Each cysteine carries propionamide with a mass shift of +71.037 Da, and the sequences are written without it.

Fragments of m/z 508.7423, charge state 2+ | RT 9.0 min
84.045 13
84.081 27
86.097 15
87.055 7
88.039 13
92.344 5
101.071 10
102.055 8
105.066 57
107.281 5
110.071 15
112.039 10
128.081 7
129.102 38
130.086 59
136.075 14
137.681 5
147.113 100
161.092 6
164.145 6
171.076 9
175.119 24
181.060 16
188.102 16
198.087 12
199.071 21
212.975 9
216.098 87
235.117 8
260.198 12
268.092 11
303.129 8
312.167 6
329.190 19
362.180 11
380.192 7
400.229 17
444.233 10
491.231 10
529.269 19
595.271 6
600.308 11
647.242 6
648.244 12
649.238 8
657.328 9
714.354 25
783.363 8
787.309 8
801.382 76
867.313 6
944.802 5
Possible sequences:
  SQSGGAEAPGR (confidence 99%)
Modified residues: none; Theoretical neutral mass: 1015.4683 Da; Precursor mass error: +1.7 ppm; Share of listed intensity explained: 42%; Bond coverage: 8 of 10; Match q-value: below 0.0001; Protein match: Tankyrase 1 binding protein 1 (TNKS1BP1, A0A3Q1N4H7); Protein positions: 1296-1306; Species: Bos taurus; Precursor neutral mass: 1015.470 Da
Peaks accounted for:
* 175.119 = y1+
* 329.190 = y3+
* 400.229 = y4+
* 529.269 = y5+
* 600.308 = y6+
* 657.328 = y7+
* 714.354 = y8+
* 801.382 = y9+
* 216.098 = b2+
* 303.129 = b3+
* 312.167 = y3-NH3+
* 783.363 = y9-H2O+
* 198.087 = b2-H2O+
* 199.071 = b2-NH3+
* 188.102 = a2+
* 84.045 = Imm-E-H2O
* 101.071 = Imm-Q
* 102.055 = Imm-E

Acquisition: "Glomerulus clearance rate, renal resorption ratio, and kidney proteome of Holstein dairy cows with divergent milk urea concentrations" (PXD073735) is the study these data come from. The analysed material came from Bos taurus. Experimental condition: strain: German Holstein; material: kidney cortex and medulla; medium: total mixed ration, 15% crude protein. The protease here was trypsin. Run on Q Exactive HF.